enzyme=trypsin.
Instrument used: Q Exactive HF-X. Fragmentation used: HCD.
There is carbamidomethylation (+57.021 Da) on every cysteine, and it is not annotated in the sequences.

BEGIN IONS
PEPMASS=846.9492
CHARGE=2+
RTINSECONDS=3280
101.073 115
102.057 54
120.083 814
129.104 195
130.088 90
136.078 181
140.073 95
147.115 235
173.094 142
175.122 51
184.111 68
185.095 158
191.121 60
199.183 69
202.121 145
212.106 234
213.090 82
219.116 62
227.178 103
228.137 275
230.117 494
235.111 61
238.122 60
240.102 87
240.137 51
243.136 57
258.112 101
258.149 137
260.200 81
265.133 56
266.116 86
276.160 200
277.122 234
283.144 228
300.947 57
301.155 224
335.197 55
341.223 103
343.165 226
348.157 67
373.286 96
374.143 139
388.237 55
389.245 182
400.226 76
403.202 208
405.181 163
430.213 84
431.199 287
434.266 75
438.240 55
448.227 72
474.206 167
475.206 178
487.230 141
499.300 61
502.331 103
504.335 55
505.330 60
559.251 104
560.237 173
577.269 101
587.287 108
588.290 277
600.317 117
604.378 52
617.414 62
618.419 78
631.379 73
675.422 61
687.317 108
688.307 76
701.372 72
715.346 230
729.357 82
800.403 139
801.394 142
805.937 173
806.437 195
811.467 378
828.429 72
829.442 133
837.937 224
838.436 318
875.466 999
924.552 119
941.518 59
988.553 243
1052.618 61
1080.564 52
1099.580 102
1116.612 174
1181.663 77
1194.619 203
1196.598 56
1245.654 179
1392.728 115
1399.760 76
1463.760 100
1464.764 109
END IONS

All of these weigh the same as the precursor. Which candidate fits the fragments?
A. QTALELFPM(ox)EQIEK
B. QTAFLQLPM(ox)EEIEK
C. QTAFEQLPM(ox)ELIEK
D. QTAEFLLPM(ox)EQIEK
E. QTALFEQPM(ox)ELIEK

Selected: C, QTAFEQLPM(ox)ELIEK.

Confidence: 90%
Peak annotations:
mz,ion
147.115,y1
276.160,y2
389.245,y3
502.331,y4
631.379,y5
875.466,y7
438.240,y7 2+
988.553,y8
1116.612,y9
1245.654,y10
1392.728,y11
1463.760,y12
230.117,b2
301.155,b3
448.227,b4
577.269,b5
129.104,y1-H2O
130.088,y1-NH3
258.149,y2-H2O
811.467,y7-CH4SO
924.552,y8-CH4SO
1052.618,y9-CH4SO
1099.580,y9-NH3
1181.663,y10-CH4SO
1399.760,y12-CH4SO
212.106,b2-H2O
213.090,b2-NH3
283.144,b3-H2O
430.213,b4-H2O
431.199,b4-NH3
687.317,b6-H2O
688.307,b6-NH3
800.403,b7-H2O
801.394,b7-NH3
101.073,a1
202.121,a2
837.937,parent-H2O 2+
838.436,parent-NH3 2+
173.094,int TA
191.121,int AF-CO
199.183,int LI-CO
219.116,int AF
227.178,int LI
240.102,int EQ-H2O
243.136,int EL
258.112,int EQ
277.122,int FE
374.143,int PM(ox)E
405.181,int FEQ
487.230,int LPM(ox)E
600.317,int PM(ox)ELI
729.357,int PM(ox)ELIE
102.057,imm(E)
120.083,imm(F)
1464.764,y12 M+1